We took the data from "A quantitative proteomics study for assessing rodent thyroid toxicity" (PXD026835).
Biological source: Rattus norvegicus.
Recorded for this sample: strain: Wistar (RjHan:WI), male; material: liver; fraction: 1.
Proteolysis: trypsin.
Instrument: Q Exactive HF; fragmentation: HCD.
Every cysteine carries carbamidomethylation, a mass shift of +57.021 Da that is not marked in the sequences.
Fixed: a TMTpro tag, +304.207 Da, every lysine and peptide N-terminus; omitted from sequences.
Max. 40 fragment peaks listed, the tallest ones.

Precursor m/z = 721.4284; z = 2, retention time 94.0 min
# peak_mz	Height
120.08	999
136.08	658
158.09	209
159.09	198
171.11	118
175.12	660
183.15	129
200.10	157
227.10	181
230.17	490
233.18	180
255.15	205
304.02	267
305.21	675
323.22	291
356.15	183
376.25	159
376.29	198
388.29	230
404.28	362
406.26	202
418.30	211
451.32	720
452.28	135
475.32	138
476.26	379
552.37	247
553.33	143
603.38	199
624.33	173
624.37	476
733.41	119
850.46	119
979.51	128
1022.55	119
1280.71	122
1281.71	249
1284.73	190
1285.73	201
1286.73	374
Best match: VAQFYGLLAR
ID confidence: 90%
Mods: only the fixed ones
Elemental formula: C62[13C]7H109N15[15N]2O16
Calculated monoisotopic mass: 1440.8414 Da
Mass error: +0.6 ppm
Intensity explained: 37%
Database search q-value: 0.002
From protein: Glycerate kinase (Glyctk, Q0VGK3)
Species: Rattus norvegicus
Neutral mass: 1440.842 Da
Marked peaks: y1 175.12 | b1 404.28 | b2 475.32 | b3 603.38 | y1-NH3 158.09 | a1 376.29 | imm(F) 120.08 | imm(Y) 136.08 | tag ion 305.21